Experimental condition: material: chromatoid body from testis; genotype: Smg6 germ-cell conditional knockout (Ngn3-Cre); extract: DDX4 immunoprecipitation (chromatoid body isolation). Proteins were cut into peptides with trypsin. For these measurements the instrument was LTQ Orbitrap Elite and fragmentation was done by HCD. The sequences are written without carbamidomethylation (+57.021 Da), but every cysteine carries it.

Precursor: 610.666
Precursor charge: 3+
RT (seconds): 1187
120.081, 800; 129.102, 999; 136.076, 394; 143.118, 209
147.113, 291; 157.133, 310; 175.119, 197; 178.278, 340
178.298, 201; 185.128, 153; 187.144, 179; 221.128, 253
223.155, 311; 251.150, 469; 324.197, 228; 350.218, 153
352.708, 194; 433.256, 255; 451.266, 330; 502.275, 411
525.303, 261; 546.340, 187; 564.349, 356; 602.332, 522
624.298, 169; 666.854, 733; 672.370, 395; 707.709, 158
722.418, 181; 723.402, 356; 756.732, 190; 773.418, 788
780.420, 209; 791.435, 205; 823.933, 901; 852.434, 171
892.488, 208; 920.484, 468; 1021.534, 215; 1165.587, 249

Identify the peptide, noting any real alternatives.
{"HLVTLTGSTFTFSYKK": "confident, 99%"}

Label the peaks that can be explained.
120.081: imm(F)
129.102: y1-18
136.076: imm(Y)
147.113: y1
223.155: a2
251.150: b2
324.197: b6-18^2
350.218: b3
352.708: b7-18^2
433.256: b4-18
451.266: b4
525.303: y4
546.340: b5-18
564.349: b5
672.370: y5
722.418: b7
773.418: y6
791.435: b8-18
892.488: b9-18
920.484: y7
1021.534: y8
1165.587: y10

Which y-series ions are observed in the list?
y1, y4, y5, y6, y7, y8 and y10.